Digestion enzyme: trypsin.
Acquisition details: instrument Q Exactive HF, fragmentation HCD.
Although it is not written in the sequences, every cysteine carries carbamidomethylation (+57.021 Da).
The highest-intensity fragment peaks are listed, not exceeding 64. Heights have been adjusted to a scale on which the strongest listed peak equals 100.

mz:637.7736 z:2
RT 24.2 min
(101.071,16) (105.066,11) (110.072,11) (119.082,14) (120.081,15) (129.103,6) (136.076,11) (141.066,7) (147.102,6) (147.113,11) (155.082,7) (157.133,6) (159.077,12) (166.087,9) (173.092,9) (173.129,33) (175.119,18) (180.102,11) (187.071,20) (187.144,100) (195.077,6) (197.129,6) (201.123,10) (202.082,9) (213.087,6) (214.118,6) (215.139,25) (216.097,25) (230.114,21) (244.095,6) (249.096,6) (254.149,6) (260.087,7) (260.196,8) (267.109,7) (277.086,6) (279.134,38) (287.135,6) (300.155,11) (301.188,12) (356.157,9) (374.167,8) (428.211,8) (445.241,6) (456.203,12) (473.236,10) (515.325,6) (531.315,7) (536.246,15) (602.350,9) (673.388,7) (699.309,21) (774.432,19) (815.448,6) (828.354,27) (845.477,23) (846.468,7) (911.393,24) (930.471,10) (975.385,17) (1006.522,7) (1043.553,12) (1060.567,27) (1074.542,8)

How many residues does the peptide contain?
It has 10 residues.

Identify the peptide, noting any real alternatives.
1. GEIM[+15.9949]EYEMTR, confident

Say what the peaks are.
y6+ at 828.354, y7-CH4SO+ at 911.393, y5+ at 699.309, b2+ at 187.071, y1+ at 175.119, y7+ at 975.385, y4+ at 536.246, a2+ at 159.077, b3+ at 300.155, immonium Y at 136.076

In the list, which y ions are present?
y1, y4, y5, y6 and y7.

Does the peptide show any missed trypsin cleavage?
None.